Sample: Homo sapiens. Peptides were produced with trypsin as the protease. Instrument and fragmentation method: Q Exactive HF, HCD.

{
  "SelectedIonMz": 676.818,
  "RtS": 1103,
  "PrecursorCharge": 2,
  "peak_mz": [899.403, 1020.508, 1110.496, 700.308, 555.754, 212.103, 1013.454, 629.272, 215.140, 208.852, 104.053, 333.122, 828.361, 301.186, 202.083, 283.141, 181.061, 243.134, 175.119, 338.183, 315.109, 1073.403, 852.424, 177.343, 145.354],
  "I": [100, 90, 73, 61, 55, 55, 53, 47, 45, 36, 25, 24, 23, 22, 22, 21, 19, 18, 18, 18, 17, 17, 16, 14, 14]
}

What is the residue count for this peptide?
The peptide is 11 residues long.

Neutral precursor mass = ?
The calculation (m/z − 1.00728) × 2 returns 1351.621 Da.

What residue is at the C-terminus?
Arginine, symbol R.

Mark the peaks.
y7 at 899.403 | y9 at 1110.496 | y5 at 700.308 | y9²⁺ at 555.754 | int(PN) at 212.103 | y8 at 1013.454 | y4 at 629.272 | a2 at 215.140 | imm. M at 104.053 | y6 at 828.361 | int(PNA) at 283.141 | b2 at 243.134 | y1 at 175.119 | y2 at 338.183 | b8 at 852.424

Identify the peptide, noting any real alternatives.
LEPNAQAQM(diox)YR
Conf.: strong, 85%